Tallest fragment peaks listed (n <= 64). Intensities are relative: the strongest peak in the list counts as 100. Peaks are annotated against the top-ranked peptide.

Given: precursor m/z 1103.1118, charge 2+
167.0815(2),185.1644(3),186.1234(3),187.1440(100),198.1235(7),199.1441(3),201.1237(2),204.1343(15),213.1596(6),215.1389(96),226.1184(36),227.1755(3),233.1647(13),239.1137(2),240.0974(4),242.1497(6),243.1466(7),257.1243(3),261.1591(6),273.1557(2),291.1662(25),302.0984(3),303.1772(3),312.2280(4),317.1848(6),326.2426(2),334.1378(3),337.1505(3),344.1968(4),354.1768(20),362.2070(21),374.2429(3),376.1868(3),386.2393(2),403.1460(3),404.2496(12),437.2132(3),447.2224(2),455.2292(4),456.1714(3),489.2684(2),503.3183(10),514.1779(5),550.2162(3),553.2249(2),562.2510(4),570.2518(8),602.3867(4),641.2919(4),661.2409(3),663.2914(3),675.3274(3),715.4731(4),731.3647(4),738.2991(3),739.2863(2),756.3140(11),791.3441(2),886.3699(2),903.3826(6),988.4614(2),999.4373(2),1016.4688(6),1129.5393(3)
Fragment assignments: {"y2": 204.1343, "y3": 291.1662, "y4": 404.2496, "y5": 503.3183, "y6": 602.3867, "y7": 715.4731, "b2": 215.1389, "b3": 362.2070, "y2-18": 186.1234, "y3-18": 273.1557, "y4-18": 386.2393, "b3-18": 344.1968, "a2": 187.1440, "int(LV-28)": 185.1644, "int(PQ-28)": 198.1235, "int(VV)": 199.1441, "int(LS)": 201.1237, "int(LV)": 213.1596, "int(PQ)": 226.1184, "int(IL)": 227.1755, "int(IF-28)": 233.1647, "int(QQ)": 257.1243, "int(IF)": 261.1591, "int(DAD)": 302.0984, "int(LVV)": 312.2280, "int(ILV)": 326.2426, "int(ADF)": 334.1378, "int(PQQ)": 354.1768, "int(IFL)": 374.2429, "int(DFI)": 376.1868, "int(TDAD)": 403.1460, "int(ADFI)": 447.2224, "int(DFIL)": 489.2684, "int(PQQTD)": 570.2518, "int(PQQTDA)": 641.2919}
Peptide: TIFLPQQTDADFILVVLSGK
Est. probability: 90%
Close rivals: none close
Mods: none | Formula: C103H165N23O30 | Calculated mass: 2204.2093 Da | Error: -0.1 ppm | Intensity explained: 80% | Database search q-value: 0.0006

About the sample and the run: Enzyme used for proteolysis: trypsin. Acquired with HCD fragmentation.